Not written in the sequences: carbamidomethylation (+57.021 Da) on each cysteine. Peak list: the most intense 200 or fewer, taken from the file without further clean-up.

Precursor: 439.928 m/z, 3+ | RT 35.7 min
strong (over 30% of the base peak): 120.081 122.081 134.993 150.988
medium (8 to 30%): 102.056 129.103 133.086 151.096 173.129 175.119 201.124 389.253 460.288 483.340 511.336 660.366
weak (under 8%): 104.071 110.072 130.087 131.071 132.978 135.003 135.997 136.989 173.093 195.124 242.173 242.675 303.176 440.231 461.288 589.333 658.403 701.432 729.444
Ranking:
- LRQIFAEATLR (confidence 99%)
Mods: none; Matched intensity: 35%; Backbone bonds with an ion: 6 of 10; Protein match: ATPase family gene 2 protein homolog A (AFG2A, Q8NB90); Protein positions: 435-445; Taxon: Homo sapiens; Observed mass: 1316.762 Da; Residues whose order the peaks leave open: L1-I4, T9-L10
Fragment matches: 102.056: Imm-E | 120.081: Imm-F | 175.119: y1 | 389.253: y3 | 460.288: y4 | 461.288: y4+i | 483.340: a4 | 511.336: b4 | 589.333: y5 | 658.403: b5 | 660.366: y6 | 729.444: b6

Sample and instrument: The sample comes from Homo sapiens. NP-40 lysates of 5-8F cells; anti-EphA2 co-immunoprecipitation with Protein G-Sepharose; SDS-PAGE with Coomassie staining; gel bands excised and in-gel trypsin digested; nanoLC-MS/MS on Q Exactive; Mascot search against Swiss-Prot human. Conditions of this sample: strain: 5-8F nasopharyngeal carcinoma cell line; material: cell lysate; health: nasopharyngeal carcinoma; extract: anti-EphA2 co-immunoprecipitate, SDS-PAGE in-gel tryptic digest. Proteins were cut into peptides with trypsin. The fragmentation method was HCD, and the measurements were made on Q Exactive.